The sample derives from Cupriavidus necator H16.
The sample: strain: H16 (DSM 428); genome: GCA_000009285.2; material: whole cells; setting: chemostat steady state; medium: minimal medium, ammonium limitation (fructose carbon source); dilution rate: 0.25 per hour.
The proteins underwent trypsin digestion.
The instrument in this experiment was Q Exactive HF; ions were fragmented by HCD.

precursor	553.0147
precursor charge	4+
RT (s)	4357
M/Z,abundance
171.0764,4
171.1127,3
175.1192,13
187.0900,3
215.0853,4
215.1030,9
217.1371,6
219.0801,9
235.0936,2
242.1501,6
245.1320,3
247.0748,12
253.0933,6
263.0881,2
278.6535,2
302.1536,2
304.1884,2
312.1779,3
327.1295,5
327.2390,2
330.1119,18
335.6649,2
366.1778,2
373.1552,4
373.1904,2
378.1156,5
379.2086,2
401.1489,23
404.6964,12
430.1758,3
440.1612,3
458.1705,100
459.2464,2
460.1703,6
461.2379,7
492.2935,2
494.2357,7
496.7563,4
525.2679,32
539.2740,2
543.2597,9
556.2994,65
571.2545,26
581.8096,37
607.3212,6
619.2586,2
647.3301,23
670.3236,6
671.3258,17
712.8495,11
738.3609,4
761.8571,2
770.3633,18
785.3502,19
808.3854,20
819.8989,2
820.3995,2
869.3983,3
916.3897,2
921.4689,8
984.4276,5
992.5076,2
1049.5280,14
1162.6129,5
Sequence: [+26.0157]-MGDAGLVDMMLGALHDPFHR 90%
PTMs: an acetaldehyde adduct on the N-terminus; Monoisotopic mass: 2208.0278 Da; Precursor mass error: +0.8 ppm; Explained intensity: 92%; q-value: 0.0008; Protein: Beta-ketothiolase BktB (bktB, Q0KBP1); Residues whose order the peaks leave open: M1-G2
Marked peaks:
- internal GL, 171.11
- y1, 175.12
- a2, 187.09
- b2, 215.09
- internal VD, 215.10
- internal ML-CO, 217.14
- internal DM-CO, 219.08
- internal MM-CO, 235.09
- internal AGL, 242.15
- internal ML, 245.13
- internal DM, 247.07
- internal HD, 253.09
- internal MM, 263.09
- y4^2, 278.65
- internal MLG, 302.15
- y2, 312.18
- b3, 330.11
- internal LHD, 366.18
- a4, 373.16
- internal MLGA, 373.19
- internal DMM, 378.12
- internal GALH, 379.21
- b4, 401.15
- y6^2, 404.70
- a5, 430.18
- b5-H2O, 440.16
- b5, 458.17
- y3, 459.25
- y7^2, 461.24
- y8^2, 496.76
- y9^2, 525.27
- y4-NH3, 539.27
- a6, 543.26
- y4, 556.30
- b6, 571.25
- y10^2, 581.81
- y11^2, 647.33
- b7, 670.32
- y5, 671.33
- y12^2, 712.85
- y13-NH3^2, 761.86
- y13^2, 770.36
- b8, 785.35
- y6, 808.39
- y14^2, 819.90
- y14^2 iso1, 820.40
- b9, 916.39
- y7, 921.47
- y8, 992.51
- y9, 1049.53
- y10, 1162.61